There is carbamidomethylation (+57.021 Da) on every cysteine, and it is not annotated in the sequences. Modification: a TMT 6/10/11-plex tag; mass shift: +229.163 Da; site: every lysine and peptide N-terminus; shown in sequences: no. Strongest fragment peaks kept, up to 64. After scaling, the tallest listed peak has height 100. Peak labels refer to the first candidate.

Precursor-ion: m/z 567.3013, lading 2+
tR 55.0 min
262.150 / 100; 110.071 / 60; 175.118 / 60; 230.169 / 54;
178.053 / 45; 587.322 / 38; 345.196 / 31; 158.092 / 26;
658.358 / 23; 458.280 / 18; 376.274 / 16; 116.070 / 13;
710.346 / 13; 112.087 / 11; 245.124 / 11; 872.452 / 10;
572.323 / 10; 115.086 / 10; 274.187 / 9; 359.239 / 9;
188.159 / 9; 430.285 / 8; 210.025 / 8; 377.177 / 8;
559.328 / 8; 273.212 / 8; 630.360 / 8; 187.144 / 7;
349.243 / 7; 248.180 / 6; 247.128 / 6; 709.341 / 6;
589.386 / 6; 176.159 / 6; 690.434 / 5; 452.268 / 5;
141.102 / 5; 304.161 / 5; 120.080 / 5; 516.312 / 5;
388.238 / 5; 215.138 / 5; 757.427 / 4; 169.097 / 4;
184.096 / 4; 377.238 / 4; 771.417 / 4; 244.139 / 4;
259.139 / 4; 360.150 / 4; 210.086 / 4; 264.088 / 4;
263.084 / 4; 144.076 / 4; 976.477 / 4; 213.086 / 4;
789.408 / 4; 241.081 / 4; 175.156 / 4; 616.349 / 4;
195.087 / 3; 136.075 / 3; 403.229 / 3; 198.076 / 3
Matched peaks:
R-NH3 immonium	112.087
y1-NH3	158.092
y1	175.118
tag ion	230.169
y2-H2O	244.139
y2-NH3	245.124
y2	262.150
b1	345.196
y3-NH3	360.150
y3	377.177
a2	430.285
b2	458.280
a3	559.328
b3	587.322
a4	630.360
b4	658.358
b5	757.427
y7	789.408
b6	872.452
Call: DLEAVN[+0.9840]SR, probability 0.99
Elemental formula: C44[13C]4H81N12[15N]O18; Precursor error: -4.1 ppm; Backbone bonds with an ion: 7 of 7; Taxon: Homo sapiens; Precursor neutral mass: 1132.588 Da; Residues whose order the peaks leave open: none

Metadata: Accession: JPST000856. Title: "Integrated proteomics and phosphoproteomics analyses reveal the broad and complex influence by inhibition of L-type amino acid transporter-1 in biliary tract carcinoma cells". Sampled organism(s): Homo sapiens. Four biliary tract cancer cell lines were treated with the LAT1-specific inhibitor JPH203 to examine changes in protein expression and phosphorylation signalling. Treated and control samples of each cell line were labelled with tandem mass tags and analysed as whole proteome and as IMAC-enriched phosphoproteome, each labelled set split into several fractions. Experimental condition: strain: KKU-213; material: biliary tract cancer cells; extract: whole proteome. The digestion used trypsin. Instrument | Q Exactive.